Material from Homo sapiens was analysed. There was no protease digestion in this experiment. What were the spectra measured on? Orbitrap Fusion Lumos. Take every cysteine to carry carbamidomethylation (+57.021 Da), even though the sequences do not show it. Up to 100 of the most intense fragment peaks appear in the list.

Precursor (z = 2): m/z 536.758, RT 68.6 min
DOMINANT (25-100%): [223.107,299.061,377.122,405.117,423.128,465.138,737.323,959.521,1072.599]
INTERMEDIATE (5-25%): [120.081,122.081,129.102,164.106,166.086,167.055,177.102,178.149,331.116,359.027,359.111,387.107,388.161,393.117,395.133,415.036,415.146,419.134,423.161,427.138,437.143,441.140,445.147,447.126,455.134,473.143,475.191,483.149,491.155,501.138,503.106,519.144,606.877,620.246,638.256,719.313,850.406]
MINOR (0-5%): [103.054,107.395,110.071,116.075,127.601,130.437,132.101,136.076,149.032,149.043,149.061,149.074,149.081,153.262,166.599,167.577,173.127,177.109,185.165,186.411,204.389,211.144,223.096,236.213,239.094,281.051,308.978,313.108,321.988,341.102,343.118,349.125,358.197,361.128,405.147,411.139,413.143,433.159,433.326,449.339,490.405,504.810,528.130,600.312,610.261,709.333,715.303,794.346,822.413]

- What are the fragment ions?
  166.086 = y1 +F | 223.107 = y2 +G | 822.413 = y7 | 388.161 = b3 +SYH | 475.191 = b4 +S | 638.256 = b5 +Y | 737.323 = b6 +V | 850.406 = b7 +I | 620.246 = b5-18 | 719.313 = b6-18 | 610.261 = a5 | 709.333 = a6 | 110.071 = immonium H | 120.081 = immonium F | 136.076 = immonium Y

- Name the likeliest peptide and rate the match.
  SYHSYVIGF
Est. probability: 0.99
Lower-ranked matches: none in contention

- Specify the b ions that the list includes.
  b3, b4, b5, b6 and b7.

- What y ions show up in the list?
  y1, y2 and y7.

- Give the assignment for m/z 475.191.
  You are looking at b4 at m/z 475.191, which corresponds to the first 4 residues (SYHS), charge 1+.

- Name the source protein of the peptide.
  Fatty acid CoA ligase Acsl3 (ACSL3, O95573), residues 616 to 624.